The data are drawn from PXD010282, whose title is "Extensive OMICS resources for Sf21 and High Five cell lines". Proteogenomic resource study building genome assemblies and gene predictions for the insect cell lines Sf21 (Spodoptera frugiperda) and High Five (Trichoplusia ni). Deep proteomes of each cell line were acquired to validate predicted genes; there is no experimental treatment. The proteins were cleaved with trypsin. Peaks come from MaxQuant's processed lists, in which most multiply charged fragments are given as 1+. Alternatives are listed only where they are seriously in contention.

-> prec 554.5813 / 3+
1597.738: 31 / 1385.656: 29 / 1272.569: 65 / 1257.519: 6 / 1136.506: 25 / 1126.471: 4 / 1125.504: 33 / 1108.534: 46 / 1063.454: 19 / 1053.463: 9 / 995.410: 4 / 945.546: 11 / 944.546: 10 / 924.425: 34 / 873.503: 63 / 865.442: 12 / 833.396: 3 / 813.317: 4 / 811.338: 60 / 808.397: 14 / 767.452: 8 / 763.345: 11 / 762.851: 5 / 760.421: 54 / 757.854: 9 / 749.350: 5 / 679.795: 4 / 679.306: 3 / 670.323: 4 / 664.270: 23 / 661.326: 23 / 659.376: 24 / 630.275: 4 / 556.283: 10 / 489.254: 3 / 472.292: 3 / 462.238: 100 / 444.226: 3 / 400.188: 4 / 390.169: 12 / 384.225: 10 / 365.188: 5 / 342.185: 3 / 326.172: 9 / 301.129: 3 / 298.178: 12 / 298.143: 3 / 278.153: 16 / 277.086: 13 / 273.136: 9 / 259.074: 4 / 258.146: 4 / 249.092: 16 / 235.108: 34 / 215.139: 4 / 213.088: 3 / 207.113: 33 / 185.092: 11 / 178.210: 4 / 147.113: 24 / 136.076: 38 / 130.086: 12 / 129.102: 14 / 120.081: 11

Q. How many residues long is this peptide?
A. A total of 14 residues.

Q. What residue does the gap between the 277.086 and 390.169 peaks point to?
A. Peak-to-peak difference 113.083; matches leucine or isoleucine (L/I), residue mass 113.084.

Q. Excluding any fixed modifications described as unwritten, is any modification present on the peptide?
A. Yes, this peptide has oxidation on M1.

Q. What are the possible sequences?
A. M[Oxidation]EIFGGDRYDPSMK, probability 0.99

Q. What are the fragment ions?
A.
- imm(F), 120.081
- y1-H2O, 129.102
- y1-NH3, 130.086
- imm(Y), 136.076
- y1, 147.113
- b2-CH4SO, 213.088
- a2, 249.092
- b2-H2O, 259.074
- b2, 277.086
- y2, 278.153
- b3-CH4SO, 326.172
- y3, 365.188
- b3, 390.169
- y4-H2O, 444.226
- y4, 462.238
- y13++, 757.854
- y10, 1125.504
- b10-CH4SO, 1136.506
- y11, 1272.569
- y12, 1385.656

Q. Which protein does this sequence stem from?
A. NADH dehydrogenase [ubiquinone] 1 beta subcomplex subunit 8, mitochondrial (LOC118262902, A0A2H1W0K5, Spodoptera frugiperda), residues 108 to 121; it is shared, with other genes numbering 1.